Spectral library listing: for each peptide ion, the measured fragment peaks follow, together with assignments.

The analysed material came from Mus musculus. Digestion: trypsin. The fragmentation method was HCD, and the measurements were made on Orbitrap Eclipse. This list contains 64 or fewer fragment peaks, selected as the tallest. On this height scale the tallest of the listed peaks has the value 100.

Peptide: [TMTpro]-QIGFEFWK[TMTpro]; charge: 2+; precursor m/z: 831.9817
<pre>
1508.832 [45]
1508.691 [7]
1507.831 [23]
1505.823 [29]
1502.815 [59]
1502.668 [12]
1501.814 [45]
1501.668 [8]
1484.790 [12]
1433.785 [9]
1358.741 [13]
1230.685 [34] "y7"
1212.641 [17] "b7"
1184.641 [11] "a7"
1117.600 [51] "y6"
1060.579 [16] "y5"
1045.551 [7]
1026.558 [50] "b6"
1018.591 [7]
1016.441 [10]
998.565 [14] "a6"
913.511 [24] "y4"
905.509 [8]
879.490 [62] "b5"
851.494 [11] "a5"
818.507 [13]
784.468 [36] "y3"
772.526 [15]
758.370 [8]
750.448 [30] "b4"
733.420 [7] "b4-NH3"
722.451 [15] "a4"
651.437 [6]
644.468 [15]
637.400 [52] "y2"
618.380 [11]
603.379 [28] "b3"
547.343 [11]
546.358 [34] "b2"
538.352 [18]
531.382 [13]
518.363 [16] "a2"
451.320 [97] "y1"
434.258 [15]
433.274 [100] "b1"
427.182 [7]
418.298 [18]
405.278 [29] "a1"
388.289 [13]
334.140 [8] "GFE internal"
323.225 [8]
305.215 [55] "tag ion"
233.181 [18]
232.177 [14]
230.171 [41]
213.087 [12]
181.603 [92]
181.596 [7]
175.119 [10]
173.150 [7]
159.092 [7] "imm. W"
136.076 [12]
120.081 [21] "imm. F"
110.072 [9]
</pre>
Confidence in the match: 0.99

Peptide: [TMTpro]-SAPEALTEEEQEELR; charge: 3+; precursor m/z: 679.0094
<pre>
1335.781 [4]
1201.637 [3]
1197.628 [5]
1163.525 [23] "y9+i"
1162.523 [21] "y9"
1061.474 [16] "y8"
1043.463 [6] "y8-H2O"
939.937 [5]
938.431 [6]
937.931 [4]
932.432 [24] "y7"
914.422 [6] "y7-H2O"
903.478 [5]
873.500 [8] "b6"
803.463 [5]
803.390 [14] "y6"
802.461 [3]
785.379 [4] "y6-H2O"
760.416 [49] "b5"
732.421 [5] "a5"
689.379 [49] "b4"
674.347 [12] "y5"
670.380 [31]
664.379 [8]
661.369 [16]
655.372 [5]
651.382 [36]
635.388 [17]
635.351 [33]
586.386 [3]
578.329 [100]
555.308 [5]
550.335 [25]
546.289 [7] "y4"
487.778 [4]
487.320 [8]
465.245 [62]
463.284 [44] "b2"
451.320 [4]
445.273 [3] "b2-H2O"
437.251 [13]
435.289 [4] "a2"
427.297 [7]
417.246 [7] "y3"
392.247 [12] "b1"
388.122 [4]
380.712 [5]
374.236 [5]
345.193 [7]
305.215 [8] "tag ion"
298.140 [3] "APE internal"
288.203 [10] "y2"
280.672 [4]
268.166 [3]
259.093 [3]
241.082 [5]
233.180 [3]
231.098 [5]
230.170 [7]
227.103 [4]
203.103 [6]
197.128 [4]
181.602 [14]
175.119 [12] "y1"
</pre>
Confidence in the match: 0.99